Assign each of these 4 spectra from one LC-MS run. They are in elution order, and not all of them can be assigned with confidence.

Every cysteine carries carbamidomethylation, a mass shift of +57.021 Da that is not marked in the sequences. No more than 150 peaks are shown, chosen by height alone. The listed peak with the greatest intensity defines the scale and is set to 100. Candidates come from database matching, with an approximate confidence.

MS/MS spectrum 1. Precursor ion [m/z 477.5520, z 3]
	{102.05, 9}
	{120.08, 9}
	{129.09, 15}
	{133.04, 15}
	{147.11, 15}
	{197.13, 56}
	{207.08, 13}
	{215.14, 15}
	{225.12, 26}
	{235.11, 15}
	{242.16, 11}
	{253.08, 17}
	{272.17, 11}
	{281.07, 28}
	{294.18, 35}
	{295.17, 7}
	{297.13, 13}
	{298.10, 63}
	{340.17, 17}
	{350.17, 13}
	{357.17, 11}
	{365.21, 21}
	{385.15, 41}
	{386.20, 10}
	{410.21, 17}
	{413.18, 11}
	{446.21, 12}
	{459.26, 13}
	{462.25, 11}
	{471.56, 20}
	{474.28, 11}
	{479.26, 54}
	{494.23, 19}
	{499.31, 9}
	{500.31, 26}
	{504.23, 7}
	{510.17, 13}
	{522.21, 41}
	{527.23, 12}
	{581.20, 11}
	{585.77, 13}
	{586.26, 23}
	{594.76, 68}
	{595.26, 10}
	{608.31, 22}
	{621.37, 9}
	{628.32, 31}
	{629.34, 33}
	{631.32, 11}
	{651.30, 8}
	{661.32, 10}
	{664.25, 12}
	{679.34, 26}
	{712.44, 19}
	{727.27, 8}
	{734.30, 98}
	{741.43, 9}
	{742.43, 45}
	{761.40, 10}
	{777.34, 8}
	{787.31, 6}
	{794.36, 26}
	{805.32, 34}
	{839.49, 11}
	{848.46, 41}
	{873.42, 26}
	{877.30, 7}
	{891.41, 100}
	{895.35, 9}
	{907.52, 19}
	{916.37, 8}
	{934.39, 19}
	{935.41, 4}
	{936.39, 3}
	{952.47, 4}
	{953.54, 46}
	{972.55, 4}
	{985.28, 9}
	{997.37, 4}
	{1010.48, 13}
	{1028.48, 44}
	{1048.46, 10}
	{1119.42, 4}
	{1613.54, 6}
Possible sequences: unassigned

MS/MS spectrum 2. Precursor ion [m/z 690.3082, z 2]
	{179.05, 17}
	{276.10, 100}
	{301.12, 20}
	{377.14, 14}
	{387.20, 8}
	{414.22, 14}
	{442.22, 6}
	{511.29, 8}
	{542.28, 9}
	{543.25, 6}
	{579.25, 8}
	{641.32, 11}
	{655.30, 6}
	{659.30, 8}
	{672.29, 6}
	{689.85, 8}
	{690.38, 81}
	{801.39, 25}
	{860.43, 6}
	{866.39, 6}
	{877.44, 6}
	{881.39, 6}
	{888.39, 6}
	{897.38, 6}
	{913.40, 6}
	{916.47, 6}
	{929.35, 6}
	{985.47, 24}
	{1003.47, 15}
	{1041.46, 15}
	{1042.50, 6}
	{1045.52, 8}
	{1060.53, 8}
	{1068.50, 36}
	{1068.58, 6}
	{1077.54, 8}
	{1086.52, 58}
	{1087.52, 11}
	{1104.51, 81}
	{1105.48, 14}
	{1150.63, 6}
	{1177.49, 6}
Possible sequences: no confident match

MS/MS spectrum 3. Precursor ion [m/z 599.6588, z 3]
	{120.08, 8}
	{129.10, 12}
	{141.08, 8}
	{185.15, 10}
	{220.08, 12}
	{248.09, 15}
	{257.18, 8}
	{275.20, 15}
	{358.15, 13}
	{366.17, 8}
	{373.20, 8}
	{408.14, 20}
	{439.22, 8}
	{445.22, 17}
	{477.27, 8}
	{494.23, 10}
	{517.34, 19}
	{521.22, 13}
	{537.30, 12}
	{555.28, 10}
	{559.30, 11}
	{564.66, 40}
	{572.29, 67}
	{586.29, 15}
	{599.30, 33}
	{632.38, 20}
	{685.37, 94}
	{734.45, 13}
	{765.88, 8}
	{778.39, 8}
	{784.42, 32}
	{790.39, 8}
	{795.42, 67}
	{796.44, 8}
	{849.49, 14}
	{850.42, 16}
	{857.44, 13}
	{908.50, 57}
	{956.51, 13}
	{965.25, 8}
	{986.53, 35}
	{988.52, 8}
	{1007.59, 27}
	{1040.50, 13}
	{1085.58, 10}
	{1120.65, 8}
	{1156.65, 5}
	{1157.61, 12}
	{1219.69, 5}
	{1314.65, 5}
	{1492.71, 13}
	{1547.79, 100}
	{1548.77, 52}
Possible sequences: not identified

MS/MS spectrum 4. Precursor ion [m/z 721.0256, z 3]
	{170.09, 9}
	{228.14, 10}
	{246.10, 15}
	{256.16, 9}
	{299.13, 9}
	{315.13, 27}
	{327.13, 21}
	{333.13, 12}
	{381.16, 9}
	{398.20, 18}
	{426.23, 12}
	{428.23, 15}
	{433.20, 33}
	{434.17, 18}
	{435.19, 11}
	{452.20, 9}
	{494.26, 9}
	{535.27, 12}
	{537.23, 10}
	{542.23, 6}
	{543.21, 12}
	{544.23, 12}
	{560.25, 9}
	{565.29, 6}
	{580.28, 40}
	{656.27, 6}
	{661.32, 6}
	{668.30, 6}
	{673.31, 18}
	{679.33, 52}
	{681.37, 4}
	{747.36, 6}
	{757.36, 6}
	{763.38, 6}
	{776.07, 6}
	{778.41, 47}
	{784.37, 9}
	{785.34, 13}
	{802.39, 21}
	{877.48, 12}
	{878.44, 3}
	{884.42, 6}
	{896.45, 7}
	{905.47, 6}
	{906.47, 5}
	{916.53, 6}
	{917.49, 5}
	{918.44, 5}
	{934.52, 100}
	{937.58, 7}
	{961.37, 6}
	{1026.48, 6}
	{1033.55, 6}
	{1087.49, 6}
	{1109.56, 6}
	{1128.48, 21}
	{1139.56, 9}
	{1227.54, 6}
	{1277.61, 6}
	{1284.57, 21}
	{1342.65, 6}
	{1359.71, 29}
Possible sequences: unknown

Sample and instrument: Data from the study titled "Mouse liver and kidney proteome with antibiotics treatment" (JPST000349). Species sampled: Mus musculus. The enzyme used for digestion was trypsin. Instrument of acquisition: TripleTOF 5600.